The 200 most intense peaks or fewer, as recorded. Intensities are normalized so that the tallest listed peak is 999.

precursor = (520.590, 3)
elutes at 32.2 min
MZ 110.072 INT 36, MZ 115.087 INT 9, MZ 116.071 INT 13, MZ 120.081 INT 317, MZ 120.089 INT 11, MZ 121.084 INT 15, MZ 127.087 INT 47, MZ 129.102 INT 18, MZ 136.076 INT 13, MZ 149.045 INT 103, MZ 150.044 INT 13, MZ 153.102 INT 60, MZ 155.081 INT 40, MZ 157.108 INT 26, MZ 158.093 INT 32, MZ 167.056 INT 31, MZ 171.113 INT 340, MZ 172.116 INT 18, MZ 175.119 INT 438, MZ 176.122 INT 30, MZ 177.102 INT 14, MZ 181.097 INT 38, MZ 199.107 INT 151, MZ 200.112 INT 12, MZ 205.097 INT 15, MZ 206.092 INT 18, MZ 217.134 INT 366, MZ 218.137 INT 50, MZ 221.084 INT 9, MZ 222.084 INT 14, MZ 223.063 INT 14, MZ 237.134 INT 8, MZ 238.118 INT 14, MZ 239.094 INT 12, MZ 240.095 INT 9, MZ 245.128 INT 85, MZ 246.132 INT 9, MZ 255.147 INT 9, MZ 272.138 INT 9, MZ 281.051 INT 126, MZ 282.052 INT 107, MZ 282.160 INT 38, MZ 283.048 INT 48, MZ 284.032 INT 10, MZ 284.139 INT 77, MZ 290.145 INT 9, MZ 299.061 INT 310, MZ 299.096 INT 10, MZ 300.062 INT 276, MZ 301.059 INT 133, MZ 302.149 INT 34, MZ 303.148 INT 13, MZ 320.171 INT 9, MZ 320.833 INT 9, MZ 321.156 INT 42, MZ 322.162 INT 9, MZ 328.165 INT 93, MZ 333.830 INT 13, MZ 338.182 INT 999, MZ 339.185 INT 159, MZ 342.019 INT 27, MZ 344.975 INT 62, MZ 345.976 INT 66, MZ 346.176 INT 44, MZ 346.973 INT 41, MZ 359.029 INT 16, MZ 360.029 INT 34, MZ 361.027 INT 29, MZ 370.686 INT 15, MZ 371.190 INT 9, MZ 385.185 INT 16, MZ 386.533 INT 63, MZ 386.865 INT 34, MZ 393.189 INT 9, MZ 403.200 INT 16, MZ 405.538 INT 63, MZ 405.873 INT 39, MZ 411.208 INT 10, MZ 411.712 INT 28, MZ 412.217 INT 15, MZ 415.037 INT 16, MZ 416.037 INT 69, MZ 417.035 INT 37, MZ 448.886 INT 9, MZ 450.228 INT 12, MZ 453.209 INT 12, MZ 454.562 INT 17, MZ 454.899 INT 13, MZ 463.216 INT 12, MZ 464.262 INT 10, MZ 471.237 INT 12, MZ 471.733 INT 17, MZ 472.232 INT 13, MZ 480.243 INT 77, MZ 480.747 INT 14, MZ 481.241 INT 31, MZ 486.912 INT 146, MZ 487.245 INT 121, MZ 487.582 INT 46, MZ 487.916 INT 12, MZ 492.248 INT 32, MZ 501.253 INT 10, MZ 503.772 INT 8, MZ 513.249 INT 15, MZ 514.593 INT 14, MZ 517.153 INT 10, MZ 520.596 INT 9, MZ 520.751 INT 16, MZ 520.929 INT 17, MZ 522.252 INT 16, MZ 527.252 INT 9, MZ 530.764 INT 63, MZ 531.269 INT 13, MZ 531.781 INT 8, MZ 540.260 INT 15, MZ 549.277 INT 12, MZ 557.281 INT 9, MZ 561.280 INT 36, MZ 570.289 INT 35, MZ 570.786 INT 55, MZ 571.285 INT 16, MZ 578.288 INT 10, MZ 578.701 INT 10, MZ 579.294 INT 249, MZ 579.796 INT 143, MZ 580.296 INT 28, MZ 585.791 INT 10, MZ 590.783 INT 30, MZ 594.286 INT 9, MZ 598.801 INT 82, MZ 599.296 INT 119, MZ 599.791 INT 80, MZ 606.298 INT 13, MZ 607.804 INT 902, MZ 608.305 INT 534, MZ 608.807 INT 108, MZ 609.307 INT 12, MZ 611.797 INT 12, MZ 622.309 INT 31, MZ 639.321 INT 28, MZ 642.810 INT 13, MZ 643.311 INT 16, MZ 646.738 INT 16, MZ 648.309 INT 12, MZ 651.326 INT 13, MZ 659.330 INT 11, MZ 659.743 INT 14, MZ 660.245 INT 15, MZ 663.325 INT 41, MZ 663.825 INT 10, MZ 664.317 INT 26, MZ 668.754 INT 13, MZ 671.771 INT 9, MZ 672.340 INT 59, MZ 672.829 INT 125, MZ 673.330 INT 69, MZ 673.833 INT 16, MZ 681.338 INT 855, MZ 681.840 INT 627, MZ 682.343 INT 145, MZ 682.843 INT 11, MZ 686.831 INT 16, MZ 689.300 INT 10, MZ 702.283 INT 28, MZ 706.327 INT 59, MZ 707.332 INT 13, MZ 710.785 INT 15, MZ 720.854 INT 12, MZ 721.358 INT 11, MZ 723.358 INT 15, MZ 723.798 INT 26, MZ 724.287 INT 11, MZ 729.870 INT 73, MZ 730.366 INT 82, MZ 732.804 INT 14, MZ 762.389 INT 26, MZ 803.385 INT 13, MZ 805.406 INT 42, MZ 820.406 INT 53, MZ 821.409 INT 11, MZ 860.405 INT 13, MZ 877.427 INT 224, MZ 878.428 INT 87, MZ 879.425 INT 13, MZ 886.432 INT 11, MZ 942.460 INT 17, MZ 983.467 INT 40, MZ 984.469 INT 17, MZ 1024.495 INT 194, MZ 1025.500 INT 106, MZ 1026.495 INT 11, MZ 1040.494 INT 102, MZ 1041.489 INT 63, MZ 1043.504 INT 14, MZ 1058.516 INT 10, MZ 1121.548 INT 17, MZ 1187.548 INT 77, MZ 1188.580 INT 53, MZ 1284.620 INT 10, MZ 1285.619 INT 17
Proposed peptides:
1) TPFGPTHVNRTFEG	almost certain
Share of listed intensity explained: 63% | Cleavages seen: 9 of 13 | Precursor neutral mass: 1558.748 Da
Ion assignments:
ion	m/z
y4	453.209
y6	723.358
y7^2+	411.712
y8^2+	480.243
y9^2+	530.764
y10^2+	579.294
y11^2+	607.804
y11^3+	405.538
y12^2+	681.338
y12^3+	454.562
y13^2+	729.870
y13^3+	486.912
b2	199.107
b3	346.176
b4	403.200
y6-NH3	706.327
y8-NH3	942.460
y8-H2O^2+	471.237
y8-NH3^2+	471.733
y9-NH3	1043.504
y9-NH3^2+	522.252
y10-H2O^2+	570.289
y10-NH3^2+	570.786
y11-H2O^2+	598.801
y11-NH3^2+	599.296
y12-H2O^2+	672.340
y12-NH3^2+	672.829
y13-H2O^2+	720.854
b2-H2O	181.097
b3-H2O	328.165
b4-H2O	385.185
a2	171.113
precursor-H2O^3+	514.593
precursor^3+	520.596
GP-CO internal	127.087
GP internal	155.081
FG-CO internal	177.102
FG internal	205.097
PF-CO internal	217.134
HV internal	237.134
PF internal	245.128
THV internal	338.182
GPTH internal	393.189
imm(H)	110.072
imm(F)	120.081
imm(F) isotope	121.084
a2 isotope	172.116
b2 isotope	200.112
PF-CO internal isotope	218.137
PF internal isotope	246.132
THV internal isotope	339.185
y11^3+ isotope	405.873
y7^2+ isotope	412.217
y12^3+ isotope	454.899
y8-NH3^2+ isotope	472.232
y8^2+ isotope	480.747
y13^3+ isotope	487.245
y13^3+ 2nd isotope	487.582
y13^3+ 3rd isotope	487.916
y9^2+ isotope	531.269
y10-NH3^2+ isotope	571.285
y10^2+ isotope	579.796
y10^2+ 2nd isotope	580.296
y11^2+ isotope	608.305
y11^2+ 2nd isotope	608.807
y11^2+ 3rd isotope	609.307
y12-NH3^2+ isotope	673.330
y12-NH3^2+ 2nd isotope	673.833
y12^2+ isotope	681.840
y12^2+ 2nd isotope	682.343
y12^2+ 3rd isotope	682.843
y6-NH3 isotope	707.332
y13-H2O^2+ isotope	721.358
y13^2+ isotope	730.366

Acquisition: The sample comes from Homo sapiens. Fragment ions were generated by HCD.